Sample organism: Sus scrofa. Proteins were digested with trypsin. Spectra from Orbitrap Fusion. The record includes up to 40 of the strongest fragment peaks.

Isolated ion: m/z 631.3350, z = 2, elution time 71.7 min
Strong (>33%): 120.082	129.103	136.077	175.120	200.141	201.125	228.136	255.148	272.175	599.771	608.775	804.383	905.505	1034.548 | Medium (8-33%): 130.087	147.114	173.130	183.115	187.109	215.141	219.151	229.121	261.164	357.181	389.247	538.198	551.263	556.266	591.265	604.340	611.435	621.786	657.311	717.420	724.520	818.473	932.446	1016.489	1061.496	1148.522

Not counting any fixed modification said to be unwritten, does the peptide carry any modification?
Nope.

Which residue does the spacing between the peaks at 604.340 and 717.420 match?
The step is 113.080; leucine or isoleucine (L/I) has residue mass 113.084 and matches it.

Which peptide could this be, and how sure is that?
{"NLESTLSQIEK": "99%"}

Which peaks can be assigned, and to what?
y1 +K (147.114), y3 +IE (389.247), y5 +SQ (604.340), y6 +L (717.420), y7 +T (818.473), y8 +S (905.505), y9 +E (1034.548), b2 +NL (228.136), b3 +E (357.181), y1-H2O (129.103), y1-NH3 (130.087), a2 (200.141)

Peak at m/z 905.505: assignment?
The ion at m/z 905.505 is y8, corresponding to the last 8 residues (STLSQIEK), charge 1+.

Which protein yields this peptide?
Rho-associated protein kinase (A0A8D0Q6W6), residues 476 to 486; it is shared, with other genes numbering 4.

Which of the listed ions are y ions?
y1, y3, y5, y6, y7, y8 and y9.